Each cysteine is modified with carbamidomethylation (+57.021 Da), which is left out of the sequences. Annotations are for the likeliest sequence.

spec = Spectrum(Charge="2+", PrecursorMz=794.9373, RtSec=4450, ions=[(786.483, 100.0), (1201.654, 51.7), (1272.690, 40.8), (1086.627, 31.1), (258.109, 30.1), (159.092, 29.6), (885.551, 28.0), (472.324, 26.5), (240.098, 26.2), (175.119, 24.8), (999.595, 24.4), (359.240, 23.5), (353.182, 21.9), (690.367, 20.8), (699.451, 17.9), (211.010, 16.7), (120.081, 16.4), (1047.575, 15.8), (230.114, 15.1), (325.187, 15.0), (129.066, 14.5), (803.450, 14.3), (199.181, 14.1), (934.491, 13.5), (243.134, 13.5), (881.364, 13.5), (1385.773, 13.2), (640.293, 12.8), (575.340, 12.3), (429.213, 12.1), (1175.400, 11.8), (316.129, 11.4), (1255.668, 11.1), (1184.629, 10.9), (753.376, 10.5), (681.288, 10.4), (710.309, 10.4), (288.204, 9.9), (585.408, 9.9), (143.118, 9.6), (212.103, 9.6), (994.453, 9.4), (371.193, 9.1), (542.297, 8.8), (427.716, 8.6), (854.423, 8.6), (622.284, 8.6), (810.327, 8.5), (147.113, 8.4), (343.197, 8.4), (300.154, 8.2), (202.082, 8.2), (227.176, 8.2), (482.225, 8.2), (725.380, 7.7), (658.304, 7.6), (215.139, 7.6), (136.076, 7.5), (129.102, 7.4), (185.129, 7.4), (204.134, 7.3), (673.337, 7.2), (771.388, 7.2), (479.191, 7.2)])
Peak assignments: y1 (147.11), y5 (575.34), y6 (690.37), y7 (803.45), y8 (934.49), y9 (1047.58), b2 (227.18), b4 (542.30), y1-H2O (129.10), y6-NH3 (673.34), a2 (199.18), imm W (159.09)
Peptide call: ILWELMIN(deam)SVIEK
Confidence in the match: probable, 95%
PTMs: deamidation on N8
Chemical formula: C74H121N15O21S
Calculated monoisotopic mass: 1587.8582 Da
Error: +1.2 ppm
Precursor neutral mass: 1587.860 Da
Residues the ladder does not order: W3-E4, S9-E12

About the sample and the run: The sample was prepared from Dehalobacter restrictus. Proteolysis was carried out with trypsin. The instrument was Orbitrap Exploris 480, and the fragmentation method was HCD.